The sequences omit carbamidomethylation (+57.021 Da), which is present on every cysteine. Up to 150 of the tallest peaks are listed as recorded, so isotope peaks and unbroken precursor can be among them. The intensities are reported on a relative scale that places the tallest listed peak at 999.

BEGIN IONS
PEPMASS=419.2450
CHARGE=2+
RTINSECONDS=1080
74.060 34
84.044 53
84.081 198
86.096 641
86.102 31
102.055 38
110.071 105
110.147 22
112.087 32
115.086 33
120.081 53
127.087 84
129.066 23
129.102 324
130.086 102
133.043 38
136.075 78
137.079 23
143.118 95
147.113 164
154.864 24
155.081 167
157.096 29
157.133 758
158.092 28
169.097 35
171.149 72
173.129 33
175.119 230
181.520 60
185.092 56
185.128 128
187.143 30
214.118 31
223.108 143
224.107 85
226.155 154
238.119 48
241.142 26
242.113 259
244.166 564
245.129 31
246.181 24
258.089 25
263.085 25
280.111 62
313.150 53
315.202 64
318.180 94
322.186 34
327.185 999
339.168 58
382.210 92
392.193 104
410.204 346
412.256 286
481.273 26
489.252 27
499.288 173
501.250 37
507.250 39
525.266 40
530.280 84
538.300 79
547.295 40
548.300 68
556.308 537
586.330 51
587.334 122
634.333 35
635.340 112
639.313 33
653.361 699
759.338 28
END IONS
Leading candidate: ALPGSPAPK - 99%
Modifications: none
Error: -0.2 ppm
Bonds covered: 7 of 8
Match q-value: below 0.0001
Protein's organism: Toxoplasma gondii
Peak labels: 147.113: y1; 244.166: y2; 315.202: y3; 412.256: y4; 499.288: y5; 556.308: y6; 653.361: y7; 327.185: y7 2+; 185.128: b2; 129.102: y1-H2O; 130.086: y1-NH3; 226.155: y2-H2O; 481.273: y5-H2O; 241.142: y5-H2O 2+; 538.300: y6-H2O; 318.180: y7-H2O 2+; 157.133: a2; 127.087: PG-CO internal; 155.081: PG internal; 157.096: SP-CO internal; 169.097: PA internal; 185.092: SP internal; 242.113: PGS internal; 313.150: GSPA internal; 339.168: PGSP internal; 410.204: PGSPA internal; 84.081: imm(K-NH3); 86.096: imm(L/I)

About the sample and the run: Taxonomy: Toxoplasma gondii ME49. Experimental condition: strain: ME49; extract: in-gel tryptic digest. Enzyme: trypsin. Instrument | Orbitrap Eclipse.